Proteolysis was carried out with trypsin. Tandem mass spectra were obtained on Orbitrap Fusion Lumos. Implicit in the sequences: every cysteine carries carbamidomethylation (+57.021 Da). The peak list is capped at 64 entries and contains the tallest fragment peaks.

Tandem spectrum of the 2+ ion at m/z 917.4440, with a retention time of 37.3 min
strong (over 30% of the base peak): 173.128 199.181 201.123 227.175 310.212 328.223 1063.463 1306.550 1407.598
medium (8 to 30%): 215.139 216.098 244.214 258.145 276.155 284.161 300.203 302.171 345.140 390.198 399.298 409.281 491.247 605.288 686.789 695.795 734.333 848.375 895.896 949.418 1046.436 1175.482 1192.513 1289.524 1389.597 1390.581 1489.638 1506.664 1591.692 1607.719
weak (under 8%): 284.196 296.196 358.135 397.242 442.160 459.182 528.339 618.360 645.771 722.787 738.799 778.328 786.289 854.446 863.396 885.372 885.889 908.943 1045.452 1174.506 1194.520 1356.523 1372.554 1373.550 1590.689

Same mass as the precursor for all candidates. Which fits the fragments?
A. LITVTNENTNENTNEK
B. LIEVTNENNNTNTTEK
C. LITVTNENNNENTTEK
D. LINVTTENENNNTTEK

Answer: A, LITVTNENTNENTNEK. The b and y ions that match come to 16 for A, 3 for B, 11 for C and 6 for D.

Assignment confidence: confident, 99%
Fragment assignments: 199.181 (a2), 310.212 (b3-H2O), 1407.598 (y12), 227.175 (b2), 328.223 (b3), 173.128 (internal-TV-CO), 1063.463 (y9), 1306.550 (y11), 201.123 (internal-TV), 1390.581 (y12-NH3), 605.288 (y5), 848.375 (y7), 1192.513 (y10), 949.418 (y8), 1607.719 (y14), 409.281 (b4-H2O), 216.098 (internal-TN), 491.247 (y4), 1506.664 (y13), 284.161 (internal-TVT-H2O), 302.171 (internal-TVT), 1046.436 (y9-NH3), 734.333 (y6), 390.198 (y3), 1289.524 (y11-NH3), 1591.692 (y14-NH3 M+1), 695.795 (y12-NH3++), 215.139 (internal-IT), 1489.638 (y13-NH3), 258.145 (y2-H2O), 1389.597 (y12-H2O), 345.140 (internal-TNE), 276.155 (y2), 1175.482 (y10-NH3), 459.182 (internal-TNEN), 1045.452 (y9-H2O), 1174.506 (y10-H2O), 528.339 (b5), 358.135 (internal-NEN), 1590.689 (y14-NH3)